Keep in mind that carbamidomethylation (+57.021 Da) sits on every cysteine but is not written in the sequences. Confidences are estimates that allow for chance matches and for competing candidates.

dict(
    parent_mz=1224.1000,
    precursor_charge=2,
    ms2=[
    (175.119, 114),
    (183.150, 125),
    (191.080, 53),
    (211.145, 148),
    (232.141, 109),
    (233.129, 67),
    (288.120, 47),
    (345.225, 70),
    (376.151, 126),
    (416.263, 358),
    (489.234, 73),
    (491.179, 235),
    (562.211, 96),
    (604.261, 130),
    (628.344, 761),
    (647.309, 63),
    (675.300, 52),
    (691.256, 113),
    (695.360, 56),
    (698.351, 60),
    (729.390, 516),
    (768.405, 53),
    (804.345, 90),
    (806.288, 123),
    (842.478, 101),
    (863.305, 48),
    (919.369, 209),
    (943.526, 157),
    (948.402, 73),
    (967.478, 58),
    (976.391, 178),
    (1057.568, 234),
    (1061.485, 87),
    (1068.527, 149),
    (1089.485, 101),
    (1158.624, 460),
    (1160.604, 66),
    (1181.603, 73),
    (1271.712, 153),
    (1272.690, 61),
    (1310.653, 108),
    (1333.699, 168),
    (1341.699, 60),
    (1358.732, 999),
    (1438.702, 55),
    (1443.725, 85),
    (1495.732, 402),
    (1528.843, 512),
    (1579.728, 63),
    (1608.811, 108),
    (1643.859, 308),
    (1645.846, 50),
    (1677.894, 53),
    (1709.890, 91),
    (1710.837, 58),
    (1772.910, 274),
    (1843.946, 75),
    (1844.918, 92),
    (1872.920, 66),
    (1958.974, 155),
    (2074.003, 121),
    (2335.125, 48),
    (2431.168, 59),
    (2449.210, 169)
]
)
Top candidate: LPYDDAEDGISLTNTITPDALGR 99%
Species: Streptomyces rimosus
Measured neutral mass: 2446.185 Da
Stretches of unproven order: L1-P2, P18-D19
What each peak is: 175.119 y(1), 232.141 y(2), 345.225 y(3), 416.263 y(4), 628.344 y(6), 729.390 y(7), 842.478 y(8), 943.526 y(9), 1057.568 y(10), 1158.624 y(11), 1271.712 y(12), 1358.732 y(13), 1528.843 y(15), 1643.859 y(16), 1772.910 y(17), 1843.946 y(18), 1958.974 y(19), 2074.003 y(20), 211.145 b(2), 489.234 b(4), 604.261 b(5), 675.300 b(6), 804.345 b(7), 919.369 b(8), 976.391 b(9), 1089.485 b(10), 1341.699 y(13)-NH3, 183.150 a(2), 647.309 a(6), 948.402 a(9), 1061.485 a(10), 376.151 int PYD, 491.179 int PYDD, 691.256 int PYDDAE

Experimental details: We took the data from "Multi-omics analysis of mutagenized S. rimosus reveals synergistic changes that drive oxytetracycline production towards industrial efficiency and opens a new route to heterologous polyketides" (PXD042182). Sample: Streptomyces rimosus subsp. rimosus. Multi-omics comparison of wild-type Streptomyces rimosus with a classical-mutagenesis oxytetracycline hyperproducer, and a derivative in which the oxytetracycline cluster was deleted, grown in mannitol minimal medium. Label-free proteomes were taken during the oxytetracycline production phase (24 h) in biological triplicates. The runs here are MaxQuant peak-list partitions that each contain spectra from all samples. Experimental condition: material: cells. The proteins had been digested by trypsin. Acquisition instrument: Q Exactive HF. The software merged each recognised isotope cluster into one peak at charge 1.